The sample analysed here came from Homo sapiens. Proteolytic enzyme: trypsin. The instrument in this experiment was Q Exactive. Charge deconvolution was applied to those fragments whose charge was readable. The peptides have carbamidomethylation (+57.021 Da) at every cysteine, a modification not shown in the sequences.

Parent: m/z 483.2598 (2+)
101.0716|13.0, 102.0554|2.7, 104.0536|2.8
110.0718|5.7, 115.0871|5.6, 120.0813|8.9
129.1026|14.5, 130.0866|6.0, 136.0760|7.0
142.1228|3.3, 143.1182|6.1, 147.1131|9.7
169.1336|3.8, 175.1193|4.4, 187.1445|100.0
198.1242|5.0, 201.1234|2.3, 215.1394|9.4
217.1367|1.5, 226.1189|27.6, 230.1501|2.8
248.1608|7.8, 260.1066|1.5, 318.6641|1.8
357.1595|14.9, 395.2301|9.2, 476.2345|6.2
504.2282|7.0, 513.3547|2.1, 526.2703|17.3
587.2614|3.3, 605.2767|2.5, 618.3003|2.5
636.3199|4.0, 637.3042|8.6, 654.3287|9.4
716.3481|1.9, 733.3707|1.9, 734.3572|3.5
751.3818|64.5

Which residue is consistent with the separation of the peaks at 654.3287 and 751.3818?
They sit 97.0531 apart, and that matches proline (P) (residue mass 97.0528).

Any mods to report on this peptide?
No.

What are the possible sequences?
TLPQMFTK (confidence 99%)

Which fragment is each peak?
101.0716,immonium Q
104.0536,immonium M
120.0813,immonium F
129.1026,y1-H2O
130.0866,y1-NH3
147.1131,y1
187.1445,a2
198.1242,internal PQ-CO
215.1394,b2
226.1189,internal PQ
230.1501,y2-H2O
248.1608,y2
260.1066,internal QM
318.6641,y5-H2O 2+
357.1595,internal PQM
395.2301,y3
504.2282,internal PQMF
526.2703,y4
605.2767,internal PQMFT
636.3199,y5-H2O
637.3042,y5-NH3
654.3287,y5
733.3707,y6-H2O
734.3572,y6-NH3
751.3818,y6

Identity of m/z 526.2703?
The peak at m/z 526.2703 is assigned to y4, which represents the last 4 residues (MFTK), charge 1+.